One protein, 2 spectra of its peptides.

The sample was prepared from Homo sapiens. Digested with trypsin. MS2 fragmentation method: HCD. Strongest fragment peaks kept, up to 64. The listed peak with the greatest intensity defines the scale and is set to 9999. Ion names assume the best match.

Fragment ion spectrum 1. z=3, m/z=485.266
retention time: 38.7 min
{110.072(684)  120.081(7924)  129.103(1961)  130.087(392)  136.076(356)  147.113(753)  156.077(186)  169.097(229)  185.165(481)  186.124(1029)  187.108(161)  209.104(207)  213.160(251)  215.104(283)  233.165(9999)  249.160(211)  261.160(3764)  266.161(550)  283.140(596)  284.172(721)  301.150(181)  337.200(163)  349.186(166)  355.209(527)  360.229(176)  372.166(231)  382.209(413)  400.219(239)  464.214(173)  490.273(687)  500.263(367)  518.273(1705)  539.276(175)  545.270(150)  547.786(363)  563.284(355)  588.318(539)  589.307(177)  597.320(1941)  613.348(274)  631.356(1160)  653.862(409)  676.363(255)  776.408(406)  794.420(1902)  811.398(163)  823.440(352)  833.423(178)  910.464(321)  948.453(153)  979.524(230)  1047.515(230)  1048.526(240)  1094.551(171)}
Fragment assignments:
233.165 a2
120.081 immonium F
261.160 b2
129.103 y1-H2O
597.320 y10 2+
794.420 y6
518.273 y4
631.356 y5
186.124 internal GK
147.113 y1
284.172 y2
490.273 y8 2+
110.072 immonium H
266.161 y2-H2O
588.318 y10-H2O 2+
355.209 y3
185.165 internal LV-CO
653.862 y11 2+
130.087 y1-NH3
500.263 y4-H2O
547.786 y9 2+
136.076 immonium Y
823.440 b7
215.104 internal VD
213.160 internal LV
400.219 internal VDGK
372.166 internal YAH
209.104 internal AH
301.150 internal DGK
360.229 b3
539.276 y9-NH3 2+
464.214 internal DGKY
349.186 internal GKY
337.200 y3-H2O
187.108 internal VD-CO
Candidate peptides:
1. FLVDGKYIYAHK [confident]

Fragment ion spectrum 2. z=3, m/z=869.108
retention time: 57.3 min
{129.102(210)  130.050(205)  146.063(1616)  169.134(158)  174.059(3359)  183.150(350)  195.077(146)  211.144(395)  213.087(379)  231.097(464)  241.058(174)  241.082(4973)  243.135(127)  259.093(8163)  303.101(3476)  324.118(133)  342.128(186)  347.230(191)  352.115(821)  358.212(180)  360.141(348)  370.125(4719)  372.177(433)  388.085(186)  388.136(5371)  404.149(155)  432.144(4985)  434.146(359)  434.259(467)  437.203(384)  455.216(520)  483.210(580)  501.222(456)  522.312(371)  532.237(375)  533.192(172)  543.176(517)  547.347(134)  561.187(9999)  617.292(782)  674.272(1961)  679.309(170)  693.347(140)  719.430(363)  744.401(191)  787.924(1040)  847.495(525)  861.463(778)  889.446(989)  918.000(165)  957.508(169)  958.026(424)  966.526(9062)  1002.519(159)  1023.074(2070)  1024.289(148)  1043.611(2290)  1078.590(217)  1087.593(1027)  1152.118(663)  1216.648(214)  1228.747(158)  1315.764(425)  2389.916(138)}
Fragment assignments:
561.187 b4
966.526 y19 2+
259.093 internal EE
388.136 internal EEE
432.144 b3
241.082 internal EE-H2O
370.125 internal EEE-H2O
303.101 b2
174.059 b1
1043.611 y10
1023.074 y20 2+
674.272 b5
146.063 a1
787.924 y16 2+
1087.593 y21 2+
617.292 internal PLFSGD
861.463 y17 2+
1152.118 y22 2+
847.495 y8
543.176 b4-H2O
434.259 y4
231.097 internal EE-CO
501.222 internal EEEL
372.177 internal EEL
1315.764 y13
958.026 y19-NH3 2+
211.144 internal LP
522.312 y10 2+
719.430 y7
183.150 internal LP-CO
1078.590 y21-H2O 2+
1216.648 y23 2+
129.102 y1-H2O
744.401 y15 2+
347.230 y3
358.212 internal PLF
533.192 a4
918.000 y18 2+
404.149 a3
547.347 y5
243.135 internal EL
Candidate peptides:
1. (ac)-MEEELPLFSGDSGKPVQATLSSLK [confident]

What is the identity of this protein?
RCC1 and BTB domain-containing protein 2 (RCBTB2, O95199).

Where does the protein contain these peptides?
MEEELPLFSGDSGKPVQATLSSLK (1-24), FLVDGKYIYAHK (398-409).

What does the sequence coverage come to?
A total of 36 of 551 residues (7%).